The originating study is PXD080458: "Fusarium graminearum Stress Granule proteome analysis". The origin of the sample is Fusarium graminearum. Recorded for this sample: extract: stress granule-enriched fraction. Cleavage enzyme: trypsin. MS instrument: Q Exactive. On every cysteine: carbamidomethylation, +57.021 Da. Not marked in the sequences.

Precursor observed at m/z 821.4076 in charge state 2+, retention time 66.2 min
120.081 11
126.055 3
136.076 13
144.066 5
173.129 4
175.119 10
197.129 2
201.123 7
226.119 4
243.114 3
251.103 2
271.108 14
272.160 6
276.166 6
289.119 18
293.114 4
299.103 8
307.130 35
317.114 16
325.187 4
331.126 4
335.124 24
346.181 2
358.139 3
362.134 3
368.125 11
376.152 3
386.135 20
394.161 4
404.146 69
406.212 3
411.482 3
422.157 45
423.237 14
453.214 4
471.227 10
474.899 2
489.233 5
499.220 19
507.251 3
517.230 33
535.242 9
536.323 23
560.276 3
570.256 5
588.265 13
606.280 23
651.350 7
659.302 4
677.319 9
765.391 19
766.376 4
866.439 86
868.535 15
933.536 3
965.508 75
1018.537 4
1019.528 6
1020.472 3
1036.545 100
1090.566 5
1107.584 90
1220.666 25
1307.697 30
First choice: (+42.01)-EYSLAAVTNDIFTR
P(correct): 80%
Fragment matches: 1036.55 -> y9, 1107.58 -> y10, 866.44 -> y7, 965.51 -> y8, 404.15 -> b3-H2O, 422.16 -> b3, 307.13 -> a2, 517.23 -> b4-H2O, 1307.70 -> y12, 1220.67 -> y11, 335.12 -> b2, 606.28 -> b5, 536.32 -> y4, 765.39 -> y6, 317.11 -> b2-H2O, 423.24 -> y3, 136.08 -> immonium Y, 588.27 -> b5-H2O, 120.08 -> immonium F, 175.12 -> y1, 677.32 -> b6, 535.24 -> b4, 651.35 -> y5, 201.12 -> SL internal, 276.17 -> y2, 272.16 -> SLA internal, 1019.53 -> y9-NH3, 144.07 -> a1, 331.13 -> TND internal, 659.30 -> b6-H2O, 1018.54 -> y9-H2O, 394.16 -> a3, 173.13 -> SL-CO internal, 406.21 -> y3-NH3, 251.10 -> YS internal